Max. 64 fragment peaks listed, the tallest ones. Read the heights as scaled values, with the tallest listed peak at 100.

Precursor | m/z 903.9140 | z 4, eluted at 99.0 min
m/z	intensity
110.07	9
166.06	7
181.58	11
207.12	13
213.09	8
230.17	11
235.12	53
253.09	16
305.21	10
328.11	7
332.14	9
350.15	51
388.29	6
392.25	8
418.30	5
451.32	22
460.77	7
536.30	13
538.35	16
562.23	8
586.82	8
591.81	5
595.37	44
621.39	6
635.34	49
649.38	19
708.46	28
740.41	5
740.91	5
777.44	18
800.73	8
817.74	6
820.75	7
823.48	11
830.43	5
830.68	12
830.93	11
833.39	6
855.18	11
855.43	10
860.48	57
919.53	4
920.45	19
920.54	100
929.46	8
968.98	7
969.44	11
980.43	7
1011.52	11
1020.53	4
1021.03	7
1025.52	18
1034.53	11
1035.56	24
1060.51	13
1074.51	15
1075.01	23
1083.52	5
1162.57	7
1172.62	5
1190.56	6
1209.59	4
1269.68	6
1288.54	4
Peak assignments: 920.54 y6; 860.48 b6-H3PO4; 235.12 internal PH; 350.15 internal PHD; 635.34 y9²⁺; 595.37 y3; 708.46 y4; 1035.56 y7; 451.32 y1; 649.38 b4; 777.44 b5; 253.09 internal HD; 538.35 y2; 536.30 b3; 207.12 internal PH-CO; 823.48 y5; 305.21 whole tag; 110.07 immonium H; 213.09 internal DP; 586.82 y8²⁺; 392.25 b1; 562.23 internal PHDPD; 328.11 internal DPD; 460.77 y6²⁺; 1269.68 y9; 621.39 a4; 740.91 y11²⁺+i; 1172.62 y8; 740.41 y11²⁺
Proposed peptide: [+304.2071]-SSGLQT[+79.9663]PEC[+57.0215]LS[+79.9663]REGS[+79.9663]PIPHDPDLGSK[+304.2071]
Reliability: fairly high
Cleavages seen: 14 of 25; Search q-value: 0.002; Protein match: Forkhead box protein K1 (Foxk1, P42128); Precursor neutral mass: 3611.627 Da

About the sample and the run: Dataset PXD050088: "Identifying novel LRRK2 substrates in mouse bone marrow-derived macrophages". The sample analysed here came from Mus musculus. The sample: material: bone marrow-derived macrophages. Proteolytic enzyme: trypsin. Tandem mass spectra were obtained on Orbitrap Eclipse by means of HCD fragmentation.